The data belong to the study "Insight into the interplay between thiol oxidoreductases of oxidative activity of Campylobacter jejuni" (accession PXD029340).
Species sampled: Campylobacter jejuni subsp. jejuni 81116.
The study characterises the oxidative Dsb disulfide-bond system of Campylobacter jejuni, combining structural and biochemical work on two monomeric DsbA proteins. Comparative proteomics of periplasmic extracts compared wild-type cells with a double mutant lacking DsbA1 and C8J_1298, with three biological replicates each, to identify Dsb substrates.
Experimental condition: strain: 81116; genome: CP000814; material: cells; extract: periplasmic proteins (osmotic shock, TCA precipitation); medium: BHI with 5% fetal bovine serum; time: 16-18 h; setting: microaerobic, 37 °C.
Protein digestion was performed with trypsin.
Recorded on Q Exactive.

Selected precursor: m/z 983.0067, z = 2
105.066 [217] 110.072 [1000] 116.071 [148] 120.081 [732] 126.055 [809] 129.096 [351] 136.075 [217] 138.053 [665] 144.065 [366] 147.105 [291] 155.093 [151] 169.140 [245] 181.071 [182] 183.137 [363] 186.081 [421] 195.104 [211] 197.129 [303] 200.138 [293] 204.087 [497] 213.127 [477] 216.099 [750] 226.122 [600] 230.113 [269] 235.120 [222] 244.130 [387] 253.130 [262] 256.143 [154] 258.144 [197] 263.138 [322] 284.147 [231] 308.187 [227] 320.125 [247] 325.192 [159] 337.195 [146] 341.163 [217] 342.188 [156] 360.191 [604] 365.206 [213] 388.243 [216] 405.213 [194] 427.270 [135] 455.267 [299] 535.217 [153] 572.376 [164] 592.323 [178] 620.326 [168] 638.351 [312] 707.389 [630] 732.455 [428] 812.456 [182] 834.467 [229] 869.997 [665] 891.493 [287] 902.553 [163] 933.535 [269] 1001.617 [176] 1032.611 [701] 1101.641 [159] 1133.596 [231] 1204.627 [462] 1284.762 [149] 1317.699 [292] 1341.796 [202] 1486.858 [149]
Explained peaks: y5 = 572.376; y7 +FD = 834.467; y8 +G = 891.493; y10 +NQ = 1133.596; y11 +A = 1204.627; y12 +L = 1317.699; b2 +SQ = 216.099; b5 +FGD = 535.217; y2-NH3 = 258.144; y13-NH3++ = 707.389; int FGD = 320.125; F immonium = 120.081
Peptide candidates:
1) SQFGDILANQGFDALLQK | 90%
Modifications: none
Precursor mass error: -0.8 ppm
Bond coverage: 8 of 17
Residues whose order the peaks leave open: S1-Q2, F3-D5, N9-Q10, F12-D13, A14-K18